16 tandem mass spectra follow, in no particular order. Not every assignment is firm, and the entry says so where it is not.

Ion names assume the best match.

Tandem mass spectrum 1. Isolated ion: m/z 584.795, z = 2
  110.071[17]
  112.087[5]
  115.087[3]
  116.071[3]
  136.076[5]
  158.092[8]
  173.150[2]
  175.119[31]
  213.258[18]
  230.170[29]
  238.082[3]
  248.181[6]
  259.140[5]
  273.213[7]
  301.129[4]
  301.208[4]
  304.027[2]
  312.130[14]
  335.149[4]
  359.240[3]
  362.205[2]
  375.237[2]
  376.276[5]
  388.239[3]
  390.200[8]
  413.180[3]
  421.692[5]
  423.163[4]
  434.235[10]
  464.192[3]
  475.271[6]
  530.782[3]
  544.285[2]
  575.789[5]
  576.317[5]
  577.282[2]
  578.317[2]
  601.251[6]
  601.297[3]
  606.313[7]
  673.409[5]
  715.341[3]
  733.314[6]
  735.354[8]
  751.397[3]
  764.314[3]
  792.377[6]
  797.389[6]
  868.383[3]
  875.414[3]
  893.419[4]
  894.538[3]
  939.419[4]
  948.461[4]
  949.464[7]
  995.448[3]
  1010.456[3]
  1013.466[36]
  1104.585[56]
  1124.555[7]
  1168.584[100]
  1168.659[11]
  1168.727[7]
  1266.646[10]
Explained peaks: 175.119 = y1 +R, 434.235 = y4 +GTT, 868.383 = y8, 301.208 = b1 +(tmt)-A, 388.239 = b2 +S, 475.271 = b3 +S, 606.313 = b4 +M, 735.354 = b5 +E, 792.377 = b6 +G, 893.419 = b7 +T, 158.092 = y1-17, 259.140 = y2-17, 875.414 = b7-18, 273.213 = a1, 578.317 = a4, 575.789 = p-18^2, 1168.584 = p, 112.087 = R-17 immonium, 230.170 = cleaved tag
First choice: (tmt)-ASSMEGTTR
ID confidence: secure
Alternative assignments: none
Theoretical neutral mass: 1167.5757 Da
Explained intensity: 44%
Bonds covered: 8 of 8
Residues whose order the peaks leave open: none

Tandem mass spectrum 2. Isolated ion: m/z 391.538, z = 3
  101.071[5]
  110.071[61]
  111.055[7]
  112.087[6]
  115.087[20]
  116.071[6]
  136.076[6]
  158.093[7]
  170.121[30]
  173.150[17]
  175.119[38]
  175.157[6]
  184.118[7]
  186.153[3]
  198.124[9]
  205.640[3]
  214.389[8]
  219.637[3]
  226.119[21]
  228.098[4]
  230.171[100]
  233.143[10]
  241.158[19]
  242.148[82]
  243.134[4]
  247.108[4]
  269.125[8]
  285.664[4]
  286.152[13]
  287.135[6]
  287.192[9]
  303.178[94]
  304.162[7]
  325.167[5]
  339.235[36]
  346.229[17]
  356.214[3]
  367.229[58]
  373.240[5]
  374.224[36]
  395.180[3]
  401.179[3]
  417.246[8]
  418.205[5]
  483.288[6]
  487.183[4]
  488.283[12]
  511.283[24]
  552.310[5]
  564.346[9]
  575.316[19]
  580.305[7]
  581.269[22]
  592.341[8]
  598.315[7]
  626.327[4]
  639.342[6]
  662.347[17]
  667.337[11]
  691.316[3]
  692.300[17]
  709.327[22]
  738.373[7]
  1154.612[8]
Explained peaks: 175.119 = y1 +R, 303.178 = y2 +Q, 418.205 = y3 +N(deam), 581.269 = y4 +Y, 709.327 = y5 +Q, 367.229 = b1 +(tmt)-H, 184.118 = b1^2, 592.341 = b3 +PQ, 158.093 = y1-17, 286.152 = y2-17, 401.179 = y3-17, 692.300 = y5-17, 395.180 = y6-17^2, 575.316 = b3-17, 738.373 = b4-17, 339.235 = a1, 564.346 = a3, 198.124 = PQ-28 internal, 226.119 = PQ internal, 101.071 = Q immonium, 110.071 = H immonium, 112.087 = R-17 immonium, 136.076 = Y immonium, 230.171 = cleaved tag
First choice: (tmt)-HPQYN(deam)QR
ID confidence: favoured
Alternative assignments: (tmt)-HPQYNQ(deam)R [outside chance]
The fragments leave the site open.

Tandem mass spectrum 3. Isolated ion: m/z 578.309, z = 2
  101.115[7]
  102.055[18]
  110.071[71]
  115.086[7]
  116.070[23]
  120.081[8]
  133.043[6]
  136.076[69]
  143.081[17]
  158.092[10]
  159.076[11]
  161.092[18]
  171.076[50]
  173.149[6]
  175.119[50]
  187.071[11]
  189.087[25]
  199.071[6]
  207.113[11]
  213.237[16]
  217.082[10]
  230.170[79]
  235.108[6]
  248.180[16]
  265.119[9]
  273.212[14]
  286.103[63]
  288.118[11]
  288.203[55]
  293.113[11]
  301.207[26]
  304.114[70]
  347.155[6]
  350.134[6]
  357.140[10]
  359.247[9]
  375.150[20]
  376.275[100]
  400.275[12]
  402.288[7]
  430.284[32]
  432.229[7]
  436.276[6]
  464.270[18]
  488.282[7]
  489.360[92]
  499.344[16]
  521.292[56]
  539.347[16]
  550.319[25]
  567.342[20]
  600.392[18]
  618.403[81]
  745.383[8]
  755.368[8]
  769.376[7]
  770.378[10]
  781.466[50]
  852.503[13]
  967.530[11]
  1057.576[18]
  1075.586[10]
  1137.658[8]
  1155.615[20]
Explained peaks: 376.275 = y1 +K(tmt), 489.360 = y2 +L, 618.403 = y3 +E, 781.466 = y4 +Y, 852.503 = y5 +A, 967.530 = y6 +D, 189.087 = b2 +ST, 304.114 = b3 +D, 375.150 = b4 +A, 359.247 = y1-17, 600.392 = y3-18, 171.076 = b2-18, 286.103 = b3-18, 357.140 = b4-18, 161.092 = a2, 347.155 = a4, 1155.615 = p, 159.076 = DA-28 internal, 187.071 = DA internal, 199.071 = TD-18 internal, 207.113 = AY-28 internal, 217.082 = TD internal, 235.108 = AY internal, 265.119 = YE-28 internal, 288.118 = TDA internal, 293.113 = YE internal, 350.134 = DAY internal, 102.055 = E immonium, 136.076 = Y immonium, 230.170 = cleaved tag
First choice: STDAYELK(tmt)
ID confidence: secure
Alternative assignments: none
Theoretical neutral mass: 1154.6022 Da
Explained intensity: 59%
Bonds covered: 6 of 7
Residues whose order the peaks leave open: S1-T2

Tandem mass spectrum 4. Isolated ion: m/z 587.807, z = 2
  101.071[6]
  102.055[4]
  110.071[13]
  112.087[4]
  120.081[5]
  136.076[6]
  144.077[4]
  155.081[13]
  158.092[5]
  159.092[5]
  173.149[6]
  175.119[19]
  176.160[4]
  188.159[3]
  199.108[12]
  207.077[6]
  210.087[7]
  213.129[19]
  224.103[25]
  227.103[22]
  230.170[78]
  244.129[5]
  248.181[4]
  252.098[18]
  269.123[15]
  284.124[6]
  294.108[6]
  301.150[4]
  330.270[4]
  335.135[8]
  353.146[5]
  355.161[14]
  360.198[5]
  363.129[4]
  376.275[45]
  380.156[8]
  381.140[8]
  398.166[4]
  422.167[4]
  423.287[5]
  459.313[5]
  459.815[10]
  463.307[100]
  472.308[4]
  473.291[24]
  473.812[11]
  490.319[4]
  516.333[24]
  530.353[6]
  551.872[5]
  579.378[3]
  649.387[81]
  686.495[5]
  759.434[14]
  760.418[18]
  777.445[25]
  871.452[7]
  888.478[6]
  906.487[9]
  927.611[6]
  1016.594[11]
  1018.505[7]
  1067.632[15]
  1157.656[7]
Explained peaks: 376.275 = y1 +K(tmt), 463.307 = y2 +S, 649.387 = y3 +W, 777.445 = y4 +Q, 906.487 = y5 +E, 269.123 = b3 +NGP, 398.166 = b4 +E, 759.434 = y4-18, 760.418 = y4-17, 888.478 = y5-18, 252.098 = b3-17, 380.156 = b4-18, 381.140 = b4-17, 144.077 = a2, 155.081 = GP internal, 199.108 = PE-28 internal, 227.103 = PE internal, 284.124 = GPE internal, 355.161 = PEQ internal, 101.071 = Q immonium, 102.055 = E immonium, 159.092 = W immonium, 230.170 = cleaved tag
First choice: NGPEQWSK(tmt)
ID confidence: secure
Alternative assignments: none
Theoretical neutral mass: 1173.5981 Da
Explained intensity: 61%
Bonds covered: 5 of 7
Residues whose order the peaks leave open: N1-P3

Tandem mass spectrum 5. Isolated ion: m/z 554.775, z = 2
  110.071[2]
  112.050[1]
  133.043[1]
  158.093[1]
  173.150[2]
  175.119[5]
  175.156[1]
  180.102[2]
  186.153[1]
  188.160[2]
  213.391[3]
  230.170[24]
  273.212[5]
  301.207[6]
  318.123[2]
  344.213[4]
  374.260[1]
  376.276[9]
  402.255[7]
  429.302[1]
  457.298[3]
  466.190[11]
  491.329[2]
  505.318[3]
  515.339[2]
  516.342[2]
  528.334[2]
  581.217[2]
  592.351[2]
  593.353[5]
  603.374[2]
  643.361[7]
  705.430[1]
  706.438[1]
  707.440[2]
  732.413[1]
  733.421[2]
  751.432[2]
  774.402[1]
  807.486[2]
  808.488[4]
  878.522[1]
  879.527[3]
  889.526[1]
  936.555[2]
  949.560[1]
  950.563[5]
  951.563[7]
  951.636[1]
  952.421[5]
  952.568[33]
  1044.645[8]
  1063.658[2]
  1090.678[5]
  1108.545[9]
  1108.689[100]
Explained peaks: 175.119 = y1 +R, 466.190 = y3 +MC(cam), 581.217 = y4 +N(deam), 344.213 = b1 +(tmt)-N, 457.298 = b2 +I, 528.334 = b3 +A, 643.361 = b4 +N(deam), 774.402 = b5 +M, 158.093 = y1-17, 318.123 = y2-17, 429.302 = a2, 1108.545 = p, 133.043 = C(cam) immonium, 230.170 = cleaved tag
First choice: (tmt)-NIAN(deam)MC(cam)R
ID confidence: probable
Alternative assignments: none
Theoretical neutral mass: 1107.5368 Da
Explained intensity: 23%
Bonds covered: 6 of 6
Residues whose order the peaks leave open: none

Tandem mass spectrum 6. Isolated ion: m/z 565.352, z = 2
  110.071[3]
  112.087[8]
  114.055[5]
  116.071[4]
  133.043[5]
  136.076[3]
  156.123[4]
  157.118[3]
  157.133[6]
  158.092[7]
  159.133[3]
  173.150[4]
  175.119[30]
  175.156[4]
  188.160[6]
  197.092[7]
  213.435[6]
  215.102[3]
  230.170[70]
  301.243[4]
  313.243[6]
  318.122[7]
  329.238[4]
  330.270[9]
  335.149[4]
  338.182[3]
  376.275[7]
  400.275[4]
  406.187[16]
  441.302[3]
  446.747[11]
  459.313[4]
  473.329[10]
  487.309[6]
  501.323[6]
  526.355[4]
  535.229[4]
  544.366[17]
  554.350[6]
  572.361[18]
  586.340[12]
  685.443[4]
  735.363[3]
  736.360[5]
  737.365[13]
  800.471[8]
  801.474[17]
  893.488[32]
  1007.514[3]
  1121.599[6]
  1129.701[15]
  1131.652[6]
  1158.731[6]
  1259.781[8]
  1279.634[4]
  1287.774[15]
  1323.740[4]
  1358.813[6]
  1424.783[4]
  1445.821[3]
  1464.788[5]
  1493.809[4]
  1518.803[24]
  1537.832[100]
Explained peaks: 376.275 = y1 +K(tmt), 473.329 = y2 +P, 544.366 = y3 +A, 801.474 = y6 +AAN(deam), 329.238 = b1 +(tmt)-V, 400.275 = b2 +A, 586.340 = b4 +AN(deam), 526.355 = y3-18, 301.243 = a1, 1129.701 = p, 230.170 = cleaved tag
First choice: (tmt)-VAAN(deam)APK(tmt)
ID confidence: favoured
Alternative assignments: none

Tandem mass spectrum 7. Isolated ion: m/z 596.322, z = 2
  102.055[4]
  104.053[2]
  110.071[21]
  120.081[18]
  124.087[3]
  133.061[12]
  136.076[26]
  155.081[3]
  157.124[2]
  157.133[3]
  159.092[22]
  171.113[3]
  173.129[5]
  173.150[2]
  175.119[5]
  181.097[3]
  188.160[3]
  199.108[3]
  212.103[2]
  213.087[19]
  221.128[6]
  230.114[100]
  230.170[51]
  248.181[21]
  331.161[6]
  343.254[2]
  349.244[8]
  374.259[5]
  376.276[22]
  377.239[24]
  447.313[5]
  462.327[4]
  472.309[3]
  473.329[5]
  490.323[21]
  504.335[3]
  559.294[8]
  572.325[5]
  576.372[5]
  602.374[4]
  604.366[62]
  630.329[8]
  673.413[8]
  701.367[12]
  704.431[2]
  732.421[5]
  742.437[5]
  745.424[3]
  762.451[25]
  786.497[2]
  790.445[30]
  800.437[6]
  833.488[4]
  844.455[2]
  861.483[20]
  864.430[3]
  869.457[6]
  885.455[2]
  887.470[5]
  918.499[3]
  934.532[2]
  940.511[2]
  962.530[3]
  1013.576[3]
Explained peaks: 133.061 = y1 +N, 230.114 = y2 +P, 331.161 = y3 +T, 377.239 = b1 +(tmt)-F, 490.323 = b2 +L, 604.366 = b3 +N, 790.445 = b4 +W, 861.483 = b5 +A, 962.530 = b6 +T, 212.103 = y2-18, 213.087 = y2-17, 472.309 = b2-18, 844.455 = b5-17, 349.244 = a1, 462.327 = a2, 576.372 = a3, 762.451 = a4, 833.488 = a5, 934.532 = a6, 171.113 = TP-28 internal, 181.097 = TP-18 internal, 199.108 = TP internal, 120.081 = F immonium, 159.092 = W immonium, 230.170 = cleaved tag
First choice: (tmt)-FLNWATPN
ID confidence: secure
Alternative assignments: none
Theoretical neutral mass: 1190.6287 Da
Explained intensity: 65%
Bonds covered: 7 of 7
Residues whose order the peaks leave open: none

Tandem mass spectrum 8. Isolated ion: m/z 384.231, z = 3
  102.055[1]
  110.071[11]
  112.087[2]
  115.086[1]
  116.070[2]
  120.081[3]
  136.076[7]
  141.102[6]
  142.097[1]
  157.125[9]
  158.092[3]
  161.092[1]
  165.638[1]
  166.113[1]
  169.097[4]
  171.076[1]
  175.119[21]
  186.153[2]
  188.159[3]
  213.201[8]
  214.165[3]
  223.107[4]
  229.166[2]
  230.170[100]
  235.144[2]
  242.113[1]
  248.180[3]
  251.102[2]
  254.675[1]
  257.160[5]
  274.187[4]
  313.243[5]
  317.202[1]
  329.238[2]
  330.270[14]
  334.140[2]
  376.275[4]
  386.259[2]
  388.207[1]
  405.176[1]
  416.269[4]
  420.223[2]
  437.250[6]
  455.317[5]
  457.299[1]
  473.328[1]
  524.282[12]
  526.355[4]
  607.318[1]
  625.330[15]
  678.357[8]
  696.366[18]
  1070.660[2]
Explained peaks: 175.119 = y1 +R, 274.187 = y2 +V, 437.250 = y3 +Y, 524.282 = y4 +S, 625.330 = y5 +T, 696.366 = y6 +A, 455.317 = b2 +K(tmt)P, 526.355 = b3 +A, 158.092 = y1-17, 257.160 = y2-17, 420.223 = y3-17, 607.318 = y5-18, 678.357 = y6-18, 388.207 = y7-18^2, 254.675 = b3-18^2, 330.270 = a1, 112.087 = R-17 immonium, 136.076 = Y immonium, 230.170 = cleaved tag
First choice: K(tmt)PATSYVR
ID confidence: probable
Alternative assignments: none
Theoretical neutral mass: 1149.6709 Da
Explained intensity: 69%
Bonds covered: 6 of 7
Residues whose order the peaks leave open: K1-P2

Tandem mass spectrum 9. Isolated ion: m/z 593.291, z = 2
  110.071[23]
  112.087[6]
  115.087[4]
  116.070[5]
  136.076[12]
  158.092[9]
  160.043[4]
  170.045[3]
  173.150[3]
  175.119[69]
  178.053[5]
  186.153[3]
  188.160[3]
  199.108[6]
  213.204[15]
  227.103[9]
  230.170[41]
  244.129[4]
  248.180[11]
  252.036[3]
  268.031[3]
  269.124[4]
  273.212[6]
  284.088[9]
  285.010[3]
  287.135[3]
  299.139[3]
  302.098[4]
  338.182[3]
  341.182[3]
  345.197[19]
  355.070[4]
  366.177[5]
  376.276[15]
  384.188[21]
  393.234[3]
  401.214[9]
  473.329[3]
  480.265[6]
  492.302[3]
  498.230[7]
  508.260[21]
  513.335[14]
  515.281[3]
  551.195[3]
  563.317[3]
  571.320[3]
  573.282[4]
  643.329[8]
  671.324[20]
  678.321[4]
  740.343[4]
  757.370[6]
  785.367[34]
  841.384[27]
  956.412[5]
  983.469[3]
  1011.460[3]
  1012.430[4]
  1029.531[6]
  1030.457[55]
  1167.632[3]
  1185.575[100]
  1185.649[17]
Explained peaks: 175.119 = y1 +R, 401.214 = y3 +PE, 678.321 = y5 +YN, 841.384 = y6 +Y, 345.197 = b1 +(tmt)-D, 508.260 = b2 +Y, 671.324 = b3 +Y, 785.367 = b4 +N, 1011.460 = b6 +PE, 158.092 = y1-17, 287.135 = y2-17, 384.188 = y3-17, 498.230 = y4-17, 480.265 = a2, 643.329 = a3, 757.370 = a4, 983.469 = a6, 1185.575 = p, 112.087 = R-17 immonium, 136.076 = Y immonium, 230.170 = cleaved tag
First choice: (tmt)-DYYNPER
ID confidence: probable
Alternative assignments: none
Theoretical neutral mass: 1184.5665 Da
Explained intensity: 59%
Bonds covered: 5 of 6
Residues whose order the peaks leave open: P5-E6

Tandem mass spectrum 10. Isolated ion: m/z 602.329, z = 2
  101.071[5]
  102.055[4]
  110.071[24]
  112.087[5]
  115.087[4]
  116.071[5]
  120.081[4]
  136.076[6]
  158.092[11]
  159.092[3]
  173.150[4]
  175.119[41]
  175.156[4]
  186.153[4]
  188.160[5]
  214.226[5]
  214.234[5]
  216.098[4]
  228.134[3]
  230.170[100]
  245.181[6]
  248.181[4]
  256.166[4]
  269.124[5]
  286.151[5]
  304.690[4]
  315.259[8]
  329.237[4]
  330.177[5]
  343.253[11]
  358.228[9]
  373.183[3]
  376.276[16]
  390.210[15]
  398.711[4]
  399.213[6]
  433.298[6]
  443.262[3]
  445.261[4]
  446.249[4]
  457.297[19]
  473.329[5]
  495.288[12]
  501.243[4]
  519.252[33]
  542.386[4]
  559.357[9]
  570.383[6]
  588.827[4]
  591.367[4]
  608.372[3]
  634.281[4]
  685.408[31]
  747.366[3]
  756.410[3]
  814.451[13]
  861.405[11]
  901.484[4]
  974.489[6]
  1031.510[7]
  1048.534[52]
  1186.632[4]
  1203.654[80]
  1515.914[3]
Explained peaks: 175.119 = y1 +R, 390.210 = y3 +SQ, 519.252 = y4 +E, 634.281 = y5 +D, 747.366 = y6 +I, 861.405 = y7 +N, 343.253 = b1 +(tmt)-L, 457.297 = b2 +N, 570.383 = b3 +I, 685.408 = b4 +D, 814.451 = b5 +E, 901.484 = b6 +S, 158.092 = y1-17, 286.151 = y2-17, 373.183 = y3-17, 501.243 = y4-18, 315.259 = a1, 542.386 = a3, 1203.654 = p, 101.071 = Q immonium, 102.055 = E immonium, 112.087 = R-17 immonium, 230.170 = cleaved tag
First choice: (tmt)-LNIDESQR
ID confidence: secure
Alternative assignments: none
Theoretical neutral mass: 1202.6458 Da
Explained intensity: 60%
Bonds covered: 7 of 7
Residues whose order the peaks leave open: none

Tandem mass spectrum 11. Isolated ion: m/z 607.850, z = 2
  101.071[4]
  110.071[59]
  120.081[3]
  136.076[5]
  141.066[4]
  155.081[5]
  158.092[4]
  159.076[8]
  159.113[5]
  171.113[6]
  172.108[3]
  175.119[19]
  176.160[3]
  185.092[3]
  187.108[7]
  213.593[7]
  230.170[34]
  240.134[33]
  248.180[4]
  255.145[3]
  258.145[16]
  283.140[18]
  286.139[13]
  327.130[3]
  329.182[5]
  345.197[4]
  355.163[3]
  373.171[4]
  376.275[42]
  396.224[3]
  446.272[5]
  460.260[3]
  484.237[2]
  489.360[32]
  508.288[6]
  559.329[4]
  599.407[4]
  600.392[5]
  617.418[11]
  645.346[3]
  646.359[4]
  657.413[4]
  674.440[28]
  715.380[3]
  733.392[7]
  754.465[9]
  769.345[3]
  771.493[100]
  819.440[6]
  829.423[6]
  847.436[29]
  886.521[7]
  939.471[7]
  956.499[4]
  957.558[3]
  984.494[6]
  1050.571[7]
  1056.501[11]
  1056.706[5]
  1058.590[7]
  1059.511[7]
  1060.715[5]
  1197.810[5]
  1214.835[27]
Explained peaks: 376.275 = y1 +K(tmt), 489.360 = y2 +L, 617.418 = y3 +Q, 674.440 = y4 +G, 771.493 = y5 +P, 886.521 = y6 +D, 957.558 = y7 +A, 159.076 = b2 +AS, 258.145 = b3 +V, 329.182 = b4 +A, 599.407 = y3-18, 600.392 = y3-17, 657.413 = y4-17, 754.465 = y5-17, 141.066 = b2-18, 240.134 = b3-18, 155.081 = PG internal, 159.113 = SV-28 internal, 171.113 = VA internal, 187.108 = SV internal, 283.140 = PGQ internal, 286.139 = VAD internal, 373.171 = SVAD internal, 396.224 = PGQL internal, 101.071 = Q immonium, 230.170 = cleaved tag
First choice: ASVADPGQLK(tmt)
ID confidence: secure
Alternative assignments: none
Theoretical neutral mass: 1213.6869 Da
Explained intensity: 58%
Bonds covered: 8 of 9
Residues whose order the peaks leave open: A1-S2

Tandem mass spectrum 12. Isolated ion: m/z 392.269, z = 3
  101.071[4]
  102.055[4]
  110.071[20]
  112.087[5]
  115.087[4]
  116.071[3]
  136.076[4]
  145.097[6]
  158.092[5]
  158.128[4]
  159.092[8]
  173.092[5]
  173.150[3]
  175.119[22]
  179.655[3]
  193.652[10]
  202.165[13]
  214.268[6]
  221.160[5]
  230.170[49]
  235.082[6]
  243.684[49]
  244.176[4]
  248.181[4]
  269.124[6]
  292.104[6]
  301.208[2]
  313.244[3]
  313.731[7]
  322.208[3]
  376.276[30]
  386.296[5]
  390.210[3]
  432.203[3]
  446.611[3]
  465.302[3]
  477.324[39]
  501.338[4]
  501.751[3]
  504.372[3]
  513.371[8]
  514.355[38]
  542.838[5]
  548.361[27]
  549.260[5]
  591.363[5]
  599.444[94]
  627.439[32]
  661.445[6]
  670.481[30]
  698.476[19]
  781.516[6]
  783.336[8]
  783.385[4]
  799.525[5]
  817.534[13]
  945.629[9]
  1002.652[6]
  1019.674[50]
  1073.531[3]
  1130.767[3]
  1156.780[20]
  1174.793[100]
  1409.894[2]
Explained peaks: 376.276 = y1 +K(tmt), 477.324 = y2 +T, 548.361 = y3 +A, 661.445 = y4 +L, 230.170 = cleaved tag
First choice: (tmt)-GLLLATK(tmt) with an M+1 precursor
ID confidence: outside chance
Alternative assignments: none

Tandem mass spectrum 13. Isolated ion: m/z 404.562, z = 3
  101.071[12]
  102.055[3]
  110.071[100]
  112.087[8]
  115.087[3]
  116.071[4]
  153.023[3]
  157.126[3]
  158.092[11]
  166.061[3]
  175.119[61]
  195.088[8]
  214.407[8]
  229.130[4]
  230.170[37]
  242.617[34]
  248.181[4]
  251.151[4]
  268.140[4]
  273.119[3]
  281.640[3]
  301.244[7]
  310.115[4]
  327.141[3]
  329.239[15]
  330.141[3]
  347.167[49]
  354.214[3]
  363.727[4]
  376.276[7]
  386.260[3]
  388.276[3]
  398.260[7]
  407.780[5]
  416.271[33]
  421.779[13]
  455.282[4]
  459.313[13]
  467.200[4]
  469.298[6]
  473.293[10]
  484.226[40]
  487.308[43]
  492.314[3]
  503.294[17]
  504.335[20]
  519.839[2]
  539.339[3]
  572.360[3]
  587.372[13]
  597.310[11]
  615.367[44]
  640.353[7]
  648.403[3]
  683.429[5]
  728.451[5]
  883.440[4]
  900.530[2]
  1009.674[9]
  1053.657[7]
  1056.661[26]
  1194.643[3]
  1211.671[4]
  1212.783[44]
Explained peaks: 175.119 = y1 +R, 347.167 = y3 +GD, 484.226 = y4 +H, 242.617 = y4^2, 597.310 = y5 +L, 883.440 = y8 +SAQ, 329.239 = b1 +(tmt)-V, 416.271 = b2 +S, 487.308 = b3 +A, 615.367 = b4 +Q, 728.451 = b5 +L, 158.092 = y1-17, 273.119 = y2-17, 330.141 = y3-17, 467.200 = y4-17, 398.260 = b2-18, 469.298 = b3-18, 301.244 = a1, 388.276 = a2, 459.313 = a3, 587.372 = a4, 1211.671 = p, 195.088 = HG internal, 251.151 = LH internal, 310.115 = HGD internal, 101.071 = Q immonium, 110.071 = H immonium, 112.087 = R-17 immonium, 230.170 = cleaved tag
First choice: (tmt)-VSAQLHGDR
ID confidence: secure
Alternative assignments: none
Theoretical neutral mass: 1210.6621 Da
Explained intensity: 70%
Bonds covered: 7 of 8
Residues whose order the peaks leave open: G7-D8

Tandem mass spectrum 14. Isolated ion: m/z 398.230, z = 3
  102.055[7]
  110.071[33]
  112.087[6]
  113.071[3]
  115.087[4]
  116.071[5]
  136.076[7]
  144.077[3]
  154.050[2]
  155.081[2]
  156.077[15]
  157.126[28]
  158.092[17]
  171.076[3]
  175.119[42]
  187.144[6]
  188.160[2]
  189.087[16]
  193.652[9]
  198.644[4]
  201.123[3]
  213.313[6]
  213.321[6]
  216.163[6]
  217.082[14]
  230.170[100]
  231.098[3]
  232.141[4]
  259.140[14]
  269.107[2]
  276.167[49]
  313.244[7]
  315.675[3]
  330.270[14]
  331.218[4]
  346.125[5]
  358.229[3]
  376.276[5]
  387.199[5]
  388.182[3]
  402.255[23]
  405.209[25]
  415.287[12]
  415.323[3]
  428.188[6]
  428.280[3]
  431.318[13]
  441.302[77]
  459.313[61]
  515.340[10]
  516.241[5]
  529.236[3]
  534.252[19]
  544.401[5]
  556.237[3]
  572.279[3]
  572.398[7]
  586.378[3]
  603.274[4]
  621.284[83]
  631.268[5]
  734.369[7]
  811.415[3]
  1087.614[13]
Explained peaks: 175.119 = y1 +R, 276.167 = y2 +T, 405.209 = y3 +E, 534.252 = y4 +E, 621.284 = y5 +S, 734.369 = y6 +L, 459.313 = b2 +K(tmt)T, 572.398 = b3 +L, 158.092 = y1-17, 259.140 = y2-17, 387.199 = y3-18, 388.182 = y3-17, 516.241 = y4-18, 603.274 = y5-18, 441.302 = b2-18, 330.270 = a1, 431.318 = a2, 544.401 = a3, 189.087 = SE-28 internal, 201.123 = LS internal, 217.082 = SE internal, 231.098 = ET internal, 346.125 = SEE internal, 102.055 = E immonium, 112.087 = R-17 immonium, 230.170 = cleaved tag
First choice: K(tmt)TLSEETR
ID confidence: probable
Alternative assignments: (tmt)-KTLSEETR [outside chance]
The fragments leave the site open.
Theoretical neutral mass: 1191.6662 Da
Explained intensity: 70%
Bonds covered: 6 of 7
Residues whose order the peaks leave open: K1-T2

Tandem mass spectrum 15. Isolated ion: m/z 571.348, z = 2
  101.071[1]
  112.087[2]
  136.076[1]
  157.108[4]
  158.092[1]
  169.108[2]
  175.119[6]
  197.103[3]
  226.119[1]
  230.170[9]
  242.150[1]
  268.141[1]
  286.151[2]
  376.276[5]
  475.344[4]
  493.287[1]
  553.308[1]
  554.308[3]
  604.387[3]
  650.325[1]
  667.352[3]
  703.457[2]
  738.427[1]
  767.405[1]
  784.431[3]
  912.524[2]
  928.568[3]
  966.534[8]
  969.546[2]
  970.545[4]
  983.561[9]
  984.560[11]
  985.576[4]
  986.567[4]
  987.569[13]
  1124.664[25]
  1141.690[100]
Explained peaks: 376.276 = y1 +K(tmt), 475.344 = y2 +V, 604.387 = y3 +E, 703.457 = y4 +V, 928.568 = y6 +PQ, 667.352 = b6, 197.103 = b2-17, 650.325 = b6-17, 1141.690 = p, 101.071 = Q immonium, 112.087 = R-17 immonium, 230.170 = cleaved tag
First choice: RGPQVEVK(tmt)
ID confidence: probable
Alternative assignments: none
Theoretical neutral mass: 1140.6818 Da
Explained intensity: 55%
Bonds covered: 5 of 7
Residues whose order the peaks leave open: R1-G2, P3-Q4

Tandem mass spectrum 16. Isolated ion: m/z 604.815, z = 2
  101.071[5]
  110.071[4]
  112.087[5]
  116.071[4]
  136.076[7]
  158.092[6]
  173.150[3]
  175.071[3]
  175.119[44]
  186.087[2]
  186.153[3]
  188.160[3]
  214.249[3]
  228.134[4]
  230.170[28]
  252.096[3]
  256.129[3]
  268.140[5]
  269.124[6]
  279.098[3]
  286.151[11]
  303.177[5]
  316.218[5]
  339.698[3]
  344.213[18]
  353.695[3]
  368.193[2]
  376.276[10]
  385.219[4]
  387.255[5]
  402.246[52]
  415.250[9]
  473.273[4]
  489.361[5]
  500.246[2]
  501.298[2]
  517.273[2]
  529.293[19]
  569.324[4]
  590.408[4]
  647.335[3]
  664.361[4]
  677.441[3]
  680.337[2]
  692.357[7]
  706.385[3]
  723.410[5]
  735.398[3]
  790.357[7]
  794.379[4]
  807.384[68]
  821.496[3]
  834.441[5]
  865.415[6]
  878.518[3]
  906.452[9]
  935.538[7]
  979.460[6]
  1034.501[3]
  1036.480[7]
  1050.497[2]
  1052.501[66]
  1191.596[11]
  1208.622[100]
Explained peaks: 175.119 = y1 +R, 303.177 = y2 +Q, 402.246 = y3 +V, 517.273 = y4 +D, 680.337 = y5 +Y, 794.379 = y6 +N, 865.415 = y7 +A, 344.213 = b1 +(tmt)-N, 415.250 = b2 +A, 529.293 = b3 +N, 692.357 = b4 +Y, 807.384 = b5 +D, 906.452 = b6 +V, 1034.501 = b7 +Q, 158.092 = y1-17, 286.151 = y2-17, 385.219 = y3-17, 500.246 = y4-17, 790.357 = b5-17, 316.218 = a1, 387.255 = a2, 501.298 = a3, 664.361 = a4, 1208.622 = p, 186.087 = AN internal, 228.134 = VQ internal, 279.098 = YD internal, 101.071 = Q immonium, 112.087 = R-17 immonium, 136.076 = Y immonium, 230.170 = cleaved tag
First choice: (tmt)-NANYDVQR
ID confidence: secure
Alternative assignments: none
Theoretical neutral mass: 1207.6148 Da
Explained intensity: 69%
Bonds covered: 7 of 7
Residues whose order the peaks leave open: none

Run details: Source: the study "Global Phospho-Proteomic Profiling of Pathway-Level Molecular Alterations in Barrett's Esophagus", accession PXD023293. Material from Homo sapiens was analysed. Digestion was done with trypsin. Acquisition was done on Q Exactive HF-X. Note that fragments of known charge are reported as if singly charged.